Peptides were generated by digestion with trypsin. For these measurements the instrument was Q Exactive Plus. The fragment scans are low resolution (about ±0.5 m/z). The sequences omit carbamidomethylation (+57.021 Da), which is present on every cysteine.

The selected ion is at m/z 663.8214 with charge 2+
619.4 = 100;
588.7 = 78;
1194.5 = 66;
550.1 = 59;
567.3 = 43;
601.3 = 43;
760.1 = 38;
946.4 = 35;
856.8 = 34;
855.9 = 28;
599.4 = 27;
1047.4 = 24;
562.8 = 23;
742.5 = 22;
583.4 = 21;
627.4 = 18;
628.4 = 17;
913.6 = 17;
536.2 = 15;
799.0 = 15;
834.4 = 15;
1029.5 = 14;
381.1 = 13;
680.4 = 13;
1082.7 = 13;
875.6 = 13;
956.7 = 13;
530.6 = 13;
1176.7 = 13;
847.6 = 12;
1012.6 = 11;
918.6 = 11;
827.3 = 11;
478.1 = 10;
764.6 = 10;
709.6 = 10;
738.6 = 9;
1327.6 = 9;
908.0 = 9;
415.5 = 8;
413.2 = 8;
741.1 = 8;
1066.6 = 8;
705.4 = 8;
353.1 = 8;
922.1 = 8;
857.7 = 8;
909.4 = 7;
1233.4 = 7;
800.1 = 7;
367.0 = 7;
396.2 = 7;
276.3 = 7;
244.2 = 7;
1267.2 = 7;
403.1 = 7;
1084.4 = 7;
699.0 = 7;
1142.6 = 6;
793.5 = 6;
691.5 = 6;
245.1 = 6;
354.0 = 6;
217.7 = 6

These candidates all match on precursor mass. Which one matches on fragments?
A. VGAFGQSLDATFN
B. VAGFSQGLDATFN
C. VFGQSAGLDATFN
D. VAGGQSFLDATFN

(D)
Totals of matched b and y ions: 8 for A, 8 for B, 8 for C and 10 for D.

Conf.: near certain
Peak labels: 1194.5 [b12], 550.1 [y5-NH3], 567.3 [y5], 760.1 [b8], 946.4 [b10], 1047.4 [b11], 1029.5 [b11-H2O], 381.1 [y3], 680.4 [y6], 827.3 [y7], 413.2 [b5], 396.2 [b5-NH3]